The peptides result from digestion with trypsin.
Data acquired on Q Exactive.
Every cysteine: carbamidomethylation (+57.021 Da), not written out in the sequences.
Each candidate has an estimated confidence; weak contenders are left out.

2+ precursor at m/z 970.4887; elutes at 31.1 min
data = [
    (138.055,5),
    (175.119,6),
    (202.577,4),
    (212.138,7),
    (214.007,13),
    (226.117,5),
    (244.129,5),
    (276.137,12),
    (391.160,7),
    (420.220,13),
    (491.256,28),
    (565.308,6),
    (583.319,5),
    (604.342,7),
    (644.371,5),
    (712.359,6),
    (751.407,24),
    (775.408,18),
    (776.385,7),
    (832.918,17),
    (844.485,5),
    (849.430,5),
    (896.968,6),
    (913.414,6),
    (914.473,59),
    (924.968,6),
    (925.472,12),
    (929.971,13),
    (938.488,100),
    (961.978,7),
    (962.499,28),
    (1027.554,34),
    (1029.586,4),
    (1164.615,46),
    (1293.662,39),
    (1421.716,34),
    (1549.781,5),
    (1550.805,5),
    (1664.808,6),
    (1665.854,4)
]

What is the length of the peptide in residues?
The peptide is 16 residues long.

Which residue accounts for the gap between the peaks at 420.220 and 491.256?
It works out to 71.036, which fits alanine (A) (residue mass 71.037).

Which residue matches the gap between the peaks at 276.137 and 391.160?
They sit 115.023 apart, and that matches aspartate (D) (residue mass 115.027).

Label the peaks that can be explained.
938.488 is precursor-64^2, 914.473 is y8, 1164.615 is y10, 1293.662 is y11, 1027.554 is y9, 1421.716 is y12, 962.499 is b8-64, 491.256 is y5, 751.407 is y7, 775.408 is y13^2, 832.918 is y14^2, 420.220 is y4, 276.137 is b2, 961.978 is precursor-17^2, 604.342 is y6, 391.160 is b3, 212.138 is b2-64, 896.968 is y15^2, 175.119 is y1, 913.414 is b7, 712.359 is b6-64, 244.129 is internal-KD, 583.319 is b5-64

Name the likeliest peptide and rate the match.
M(+15.99)KDKQEHIYFIAGTSR
Certainty: 99%

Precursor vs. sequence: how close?
The error is +0.3 ppm relative to the theoretical m/z of 970.4884.

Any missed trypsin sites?
Cleavage did not occur after K2 and K4; the total is 2.